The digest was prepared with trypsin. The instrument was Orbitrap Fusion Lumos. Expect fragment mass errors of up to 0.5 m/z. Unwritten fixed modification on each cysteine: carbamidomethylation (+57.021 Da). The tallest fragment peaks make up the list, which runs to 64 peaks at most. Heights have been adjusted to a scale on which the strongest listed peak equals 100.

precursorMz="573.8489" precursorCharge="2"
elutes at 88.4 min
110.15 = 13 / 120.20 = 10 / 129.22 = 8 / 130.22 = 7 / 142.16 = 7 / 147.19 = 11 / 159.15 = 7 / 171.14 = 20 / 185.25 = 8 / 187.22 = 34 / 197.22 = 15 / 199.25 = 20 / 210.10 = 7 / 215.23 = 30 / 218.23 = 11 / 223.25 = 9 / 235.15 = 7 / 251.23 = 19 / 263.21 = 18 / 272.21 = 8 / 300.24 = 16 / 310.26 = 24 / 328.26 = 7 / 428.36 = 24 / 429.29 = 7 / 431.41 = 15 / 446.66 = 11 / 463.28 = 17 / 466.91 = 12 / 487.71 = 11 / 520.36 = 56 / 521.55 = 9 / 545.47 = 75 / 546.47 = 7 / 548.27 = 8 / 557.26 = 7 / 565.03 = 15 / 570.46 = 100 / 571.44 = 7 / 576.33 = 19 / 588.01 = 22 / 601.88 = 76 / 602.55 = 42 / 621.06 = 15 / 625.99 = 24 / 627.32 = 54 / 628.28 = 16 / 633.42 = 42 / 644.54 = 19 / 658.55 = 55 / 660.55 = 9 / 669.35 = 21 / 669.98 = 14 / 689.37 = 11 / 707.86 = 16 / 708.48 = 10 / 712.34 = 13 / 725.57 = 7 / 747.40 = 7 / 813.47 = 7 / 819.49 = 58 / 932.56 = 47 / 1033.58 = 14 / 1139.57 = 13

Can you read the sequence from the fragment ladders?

The 2+ precursor ion, m/z 573.8489, has neutral mass 1145.683 Da.

y ladder, read from the C-terminal end, beginning with water plus a proton (19.018):
y1 147.19: +128.17 = K/Q
y(n) 520.36: +373.17 = a gap that this step does not resolve
y(n) 633.42: +113.06 = L/I
y(n) 819.49: +186.07 = W
y(n) 932.56: +113.07 = L/I
y(n) 1033.58: +101.02 = T
From: last y ion; to: whole peptide (MH+); difference: 113.11 = L/I

With a proton (1.007) as the starting point, the b ladder from the N-terminus reads:
b2 215.23: +214.22 = possibly D + V, or L/I + T (order not shown)
b3 328.26: +113.03 = L/I
b5 627.32: +299.06 = possibly L/I + W (order not shown)

So far the sequence reads LTLWL[373.17 Da](K/Q), with masses in place of the unread parts. Any L could be I.

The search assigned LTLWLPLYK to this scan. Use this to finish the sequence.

PLY accounts for the 373.17 gap (calc. 373.200).
Peptide mass: 1145.685 Da (calculated).

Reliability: confident, 99%
Identified fragments: y1 = 147.19, Imm-W = 159.15, a2 = 187.22, b2-H2O = 197.22, b2 = 215.23, a3 = 300.24, b3-H2O or y2 = 310.26, b3 = 328.26, y7²⁺ = 466.91, y4 = 520.36, y4 13C = 521.55, precursor-H2O²⁺ = 565.03, b5 = 627.32, b5 13C = 628.28, y5 = 633.42, y6 = 819.49, y7 = 932.56, y8 = 1033.58